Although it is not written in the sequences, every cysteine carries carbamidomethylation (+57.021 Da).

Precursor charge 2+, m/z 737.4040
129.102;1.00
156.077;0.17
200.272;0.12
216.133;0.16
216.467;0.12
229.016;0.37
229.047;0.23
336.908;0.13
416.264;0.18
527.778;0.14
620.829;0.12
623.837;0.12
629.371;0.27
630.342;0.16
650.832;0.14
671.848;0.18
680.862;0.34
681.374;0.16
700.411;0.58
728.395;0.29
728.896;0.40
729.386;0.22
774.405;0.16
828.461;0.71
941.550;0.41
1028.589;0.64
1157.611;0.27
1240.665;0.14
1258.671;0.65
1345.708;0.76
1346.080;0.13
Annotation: y3 = 416.264 | y5 = 629.371 | y6 = 700.411 | y7 = 828.461 | y8 = 941.550 | y9 = 1028.589 | y10 = 1157.611 | y11 = 1258.671 | y12 = 1345.708 | b2 = 216.133 | b7 = 774.405 | b12²⁺ = 671.848 | y11-H2O = 1240.665 | y11-H2O²⁺ = 620.829 | precursor-H2O²⁺ = 728.395 | precursor-NH3²⁺ = 728.896
Proposed peptide: KSTESLQANVQRL
Conf.: 99%
Mods: none
Formula: C61H108N20O22
Calculated mass: 1472.7947 Da
Precursor error: -0.9 ppm
Intensity explained: 62%
Cleavages seen: 10 of 12
Taxon: Homo sapiens
Residues the ladder does not order: N9-V10, Q11-R12

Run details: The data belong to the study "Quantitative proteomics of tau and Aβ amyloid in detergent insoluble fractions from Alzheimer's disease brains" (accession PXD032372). Material from Homo sapiens was analysed. Sample details: material: frontal cortex; clinical group: Alzheimer's disease. Proteins were subjected to digestion with Lys-N. Mass spectrometer: Orbitrap Eclipse. Fragmentation method: HCD.